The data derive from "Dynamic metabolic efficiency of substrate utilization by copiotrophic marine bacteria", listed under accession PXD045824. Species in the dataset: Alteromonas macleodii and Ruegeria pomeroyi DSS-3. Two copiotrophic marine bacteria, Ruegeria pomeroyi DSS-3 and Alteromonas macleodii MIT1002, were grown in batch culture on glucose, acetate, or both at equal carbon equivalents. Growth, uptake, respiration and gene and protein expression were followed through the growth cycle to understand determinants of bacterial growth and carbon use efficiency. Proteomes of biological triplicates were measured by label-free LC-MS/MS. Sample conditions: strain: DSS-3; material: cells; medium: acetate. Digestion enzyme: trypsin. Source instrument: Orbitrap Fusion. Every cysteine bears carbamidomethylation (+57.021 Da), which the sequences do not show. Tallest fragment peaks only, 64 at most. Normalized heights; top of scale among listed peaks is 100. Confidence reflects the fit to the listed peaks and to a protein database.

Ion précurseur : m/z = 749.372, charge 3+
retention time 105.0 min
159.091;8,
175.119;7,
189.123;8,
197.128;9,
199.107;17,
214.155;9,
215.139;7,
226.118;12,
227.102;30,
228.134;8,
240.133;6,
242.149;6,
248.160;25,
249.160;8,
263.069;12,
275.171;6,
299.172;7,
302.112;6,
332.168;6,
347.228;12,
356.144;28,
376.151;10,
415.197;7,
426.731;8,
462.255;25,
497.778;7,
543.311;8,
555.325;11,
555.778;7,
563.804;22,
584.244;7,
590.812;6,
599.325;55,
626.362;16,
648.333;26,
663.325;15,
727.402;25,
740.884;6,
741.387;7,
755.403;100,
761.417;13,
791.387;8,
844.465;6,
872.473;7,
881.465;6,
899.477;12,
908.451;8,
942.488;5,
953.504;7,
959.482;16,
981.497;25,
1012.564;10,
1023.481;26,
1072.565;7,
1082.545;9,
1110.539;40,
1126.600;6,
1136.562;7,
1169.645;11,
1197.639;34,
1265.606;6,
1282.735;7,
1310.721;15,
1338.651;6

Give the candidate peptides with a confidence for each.
1. LVRGEAEPEEIDM[+15.9949]LWDVTK, high

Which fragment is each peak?
  755.403 b7
  1110.539 b10
  227.102 EP internal
  356.144 EPE internal
  1023.481 y8
  648.333 y5
  248.160 y2
  981.497 b9
  462.255 y4
  199.107 EP-CO internal
  959.482 y8-CH4SO
  626.362 b6
  761.417 y6
  347.228 y3
  263.069 DM[+15.9949] internal
  555.325 b5
  376.151 IDM[+15.9949] internal
  1082.545 a10
  908.451 y7
  426.731 b8 2+
  159.091 imm(W)
  555.778 b10 2+
  953.504 a9
  1072.565 y9-CH4SO
  415.197 LWD internal
  1136.562 y9
  1265.606 y10
  302.112 WD internal
  1338.651 b12

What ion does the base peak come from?
It is b7 at m/z 755.403: the first 7 residues (LVRGEAE), charge 1+.

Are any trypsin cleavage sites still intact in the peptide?
Missed sites: 1, after R3.